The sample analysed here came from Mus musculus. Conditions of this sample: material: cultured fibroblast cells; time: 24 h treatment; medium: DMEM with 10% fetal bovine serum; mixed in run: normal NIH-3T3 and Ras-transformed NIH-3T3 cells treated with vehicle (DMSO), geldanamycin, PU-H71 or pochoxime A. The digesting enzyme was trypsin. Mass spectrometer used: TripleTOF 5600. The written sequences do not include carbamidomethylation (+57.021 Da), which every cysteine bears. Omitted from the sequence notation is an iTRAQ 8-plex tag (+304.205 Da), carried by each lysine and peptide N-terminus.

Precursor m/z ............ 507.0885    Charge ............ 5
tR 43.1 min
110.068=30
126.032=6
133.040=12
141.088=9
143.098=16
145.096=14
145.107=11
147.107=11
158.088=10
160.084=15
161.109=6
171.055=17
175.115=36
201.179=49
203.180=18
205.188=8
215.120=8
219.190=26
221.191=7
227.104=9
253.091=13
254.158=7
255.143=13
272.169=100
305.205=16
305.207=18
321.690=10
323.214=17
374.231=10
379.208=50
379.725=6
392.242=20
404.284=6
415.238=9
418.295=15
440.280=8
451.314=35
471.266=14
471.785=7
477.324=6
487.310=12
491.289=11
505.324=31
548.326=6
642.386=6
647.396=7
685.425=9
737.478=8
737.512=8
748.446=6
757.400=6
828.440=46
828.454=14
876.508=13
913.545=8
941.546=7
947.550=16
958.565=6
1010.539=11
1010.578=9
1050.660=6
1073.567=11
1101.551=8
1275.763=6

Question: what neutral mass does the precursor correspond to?
2530.406 Da; that is (m/z − 1.00728) times 5.

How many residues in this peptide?
17 residues long.

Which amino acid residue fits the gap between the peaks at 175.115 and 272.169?
Between the peaks lies a gap of 97.054, matching proline (P), for which the residue mass is 97.053.

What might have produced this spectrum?
SLHDALCVLAQTVKDPR
Reliability: 0.99

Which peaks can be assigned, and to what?
  272.169 y2
  379.208 b4 2+
  175.115 y1
  505.324 b2
  110.068 imm. H
  392.242 b1
  305.207 cleaved tag
  471.266 b6 2+
  828.454 b5
  255.143 y2-NH3
  487.310 b2-H2O
  133.040 imm. C(cam)
  1073.567 a7
  321.690 b3 2+
  158.088 y1-NH3
  1101.551 b7
  941.546 b6
  647.396 int VKD
  254.158 y2-H2O
  477.324 a2
  748.446 int TVKD
  757.400 b4
  642.386 b3

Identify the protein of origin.
T-complex protein 1 subunit beta (Cct2, P80314), residues 389 to 405.